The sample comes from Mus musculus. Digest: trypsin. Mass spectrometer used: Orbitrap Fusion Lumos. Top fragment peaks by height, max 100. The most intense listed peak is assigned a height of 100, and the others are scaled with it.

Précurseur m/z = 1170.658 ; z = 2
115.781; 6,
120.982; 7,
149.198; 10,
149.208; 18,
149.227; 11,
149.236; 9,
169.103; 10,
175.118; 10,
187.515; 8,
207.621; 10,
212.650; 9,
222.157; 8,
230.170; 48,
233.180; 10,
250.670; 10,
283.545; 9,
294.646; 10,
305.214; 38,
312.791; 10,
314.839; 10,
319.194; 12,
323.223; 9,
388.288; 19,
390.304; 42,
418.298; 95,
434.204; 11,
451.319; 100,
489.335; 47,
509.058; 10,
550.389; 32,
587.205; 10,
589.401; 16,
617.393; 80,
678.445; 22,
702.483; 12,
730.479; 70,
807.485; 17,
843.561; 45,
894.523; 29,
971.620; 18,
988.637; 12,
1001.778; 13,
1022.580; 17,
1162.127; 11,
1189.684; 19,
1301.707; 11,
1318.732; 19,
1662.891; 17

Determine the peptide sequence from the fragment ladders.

Charge 2+ and m/z 1170.658 put the neutral mass of the precursor at 2339.301 Da.

Series: y; read from: C-terminus; start: water plus a proton (19.018):
y1 451.319: +432.301 = K(+304.21)
y2 550.389: +99.070 = V
y3 678.445: +128.056 = Q
y4 807.485: +129.040 = E
y5 894.523: +87.038 = S
y6 1022.580: +128.057 = Q
Subtract the last y ion from the whole peptide (MH+): 1317.73 = residues not identified by this step

The b series is read from the N-terminus and starts from a proton (1.007):
b1 418.298: +417.291 = L/I with the terminal +304.21
b2 489.335: +71.037 = A
b3 617.393: +128.058 = Q
b4 730.479: +113.086 = L/I
b5 843.561: +113.082 = L/I
b6 971.620: +128.059 = Q
b ion 1189.684: +218.064 = a gap that fits A + M(+15.99), or M + S (order open)
b ion 1318.732: +129.048 = E

Result: (tmtpro)-LAQLLQ<218.064>EQSEQVK(tmtpro), incomplete where a mass is shown. Any L could be I.

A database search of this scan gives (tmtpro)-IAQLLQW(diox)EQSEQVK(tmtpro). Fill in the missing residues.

Gap 218.064 -> W(diox) (218.069)
Calculated mass 2339.298 Da; observed 2339.301 Da.

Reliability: 0.90
Ions assigned: intact tag (305.214), a1 (390.304), b1 (418.298), y1 (451.319), b2 (489.335), y2 (550.389), a3 (589.401), b3 (617.393), y3 (678.445), a4 (702.483), b4 (730.479), y4 (807.485), b5 (843.561), y5 (894.523), b6 (971.620), y6 (1022.580), b7 (1189.684), b8-NH3 (1301.707), b8 (1318.732)